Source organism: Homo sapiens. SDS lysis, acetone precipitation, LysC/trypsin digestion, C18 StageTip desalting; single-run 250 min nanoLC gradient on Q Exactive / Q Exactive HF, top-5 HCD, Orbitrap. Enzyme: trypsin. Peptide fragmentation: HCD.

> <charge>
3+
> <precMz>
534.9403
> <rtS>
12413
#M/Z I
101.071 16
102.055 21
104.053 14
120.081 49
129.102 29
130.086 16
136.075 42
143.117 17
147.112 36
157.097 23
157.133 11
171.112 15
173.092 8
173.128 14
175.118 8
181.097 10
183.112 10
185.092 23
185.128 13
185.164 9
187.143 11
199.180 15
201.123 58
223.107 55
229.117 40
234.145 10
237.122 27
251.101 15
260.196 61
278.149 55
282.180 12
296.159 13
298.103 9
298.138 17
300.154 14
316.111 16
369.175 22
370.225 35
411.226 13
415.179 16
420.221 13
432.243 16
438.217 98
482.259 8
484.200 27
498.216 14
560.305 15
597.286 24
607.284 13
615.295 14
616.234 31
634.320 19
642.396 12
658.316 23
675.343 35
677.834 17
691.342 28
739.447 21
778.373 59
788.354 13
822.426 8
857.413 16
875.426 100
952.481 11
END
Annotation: 147.11: y1 +K | 260.20: y2 +L | 432.24: y4 +GD | 560.31: y5 +Q | 691.34: y6 +M | 778.37: y7 +S | 875.43: y8 +P | 438.22: y8²⁺ | 229.12: b2 +VE | 300.15: b3 +A | 415.18: b4 +D | 615.30: b6 +LS | 129.10: y1-H2O | 130.09: y1-NH3 | 857.41: y8-H2O | 597.29: b6-H2O | 201.12: a2 | 157.10: int(PS-CO) | 185.09: int(PS) | 298.10: int(EAD-H2O) | 316.11: int(EAD) | 616.23: int(PSMQGD) | 101.07: imm(Q) | 102.06: imm(E) | 104.05: imm(M)
Assignment: VEADLSLPSMQGDLK
Confidence: good
Lower-ranked matches: VEAEVSLPSMQGDLK (speculative)
Elemental formula: C68H115N17O25S; Calculated mass: 1601.7971 Da; Explained intensity: 52%; Residues whose order the peaks leave open: V1-E2, L5-S6, G12-D13